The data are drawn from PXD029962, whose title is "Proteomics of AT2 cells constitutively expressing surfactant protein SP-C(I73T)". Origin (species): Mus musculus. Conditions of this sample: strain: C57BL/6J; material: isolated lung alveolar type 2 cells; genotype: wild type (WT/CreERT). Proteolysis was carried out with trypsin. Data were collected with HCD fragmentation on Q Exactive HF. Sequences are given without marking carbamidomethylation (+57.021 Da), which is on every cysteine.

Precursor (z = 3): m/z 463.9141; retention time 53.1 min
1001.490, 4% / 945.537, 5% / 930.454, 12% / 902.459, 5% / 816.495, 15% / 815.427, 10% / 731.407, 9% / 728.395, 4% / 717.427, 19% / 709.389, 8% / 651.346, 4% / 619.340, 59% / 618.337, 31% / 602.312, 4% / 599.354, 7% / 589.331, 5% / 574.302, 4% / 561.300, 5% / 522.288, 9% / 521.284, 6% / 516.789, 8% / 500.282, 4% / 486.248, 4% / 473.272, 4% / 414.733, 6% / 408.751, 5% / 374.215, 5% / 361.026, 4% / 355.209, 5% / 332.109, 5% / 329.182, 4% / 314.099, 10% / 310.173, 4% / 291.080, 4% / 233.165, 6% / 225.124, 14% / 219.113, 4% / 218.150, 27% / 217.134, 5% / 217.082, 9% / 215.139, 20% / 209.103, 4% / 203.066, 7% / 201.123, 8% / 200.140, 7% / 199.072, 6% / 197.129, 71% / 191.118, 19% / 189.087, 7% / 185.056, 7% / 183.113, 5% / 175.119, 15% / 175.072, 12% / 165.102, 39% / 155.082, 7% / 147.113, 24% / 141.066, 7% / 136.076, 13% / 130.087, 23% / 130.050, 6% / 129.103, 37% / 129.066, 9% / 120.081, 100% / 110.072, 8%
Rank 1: ELDSEVTRLEAK
Confidence: 99%
Modified residues: none
Molecular formula: C58H100N16O23
Theoretical neutral mass: 1388.7147 Da
Mass error: +4.1 ppm
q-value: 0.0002
Taxon: Mus musculus
Neutral mass: 1388.720 Da
Order taken from the database: E1-L2, T7-R8, L9-E10
Interpreted peaks:
y1-H2O 129.103
y1-NH3 130.087
y1 147.113
y2-H2O 200.140
y2-NH3 201.123
a2 215.139
y2 218.150
b2-H2O 225.124
DSE-H2O internal 314.099
y3-H2O 329.182
DSE internal 332.109
y7^2 408.751
y8^2 473.272
TRLE internal 500.282
y9^2 516.789
y10^2 574.302
y5-NH3 599.354
y6 717.427
y7 816.495
a8 902.459
b8 930.454
y8 945.537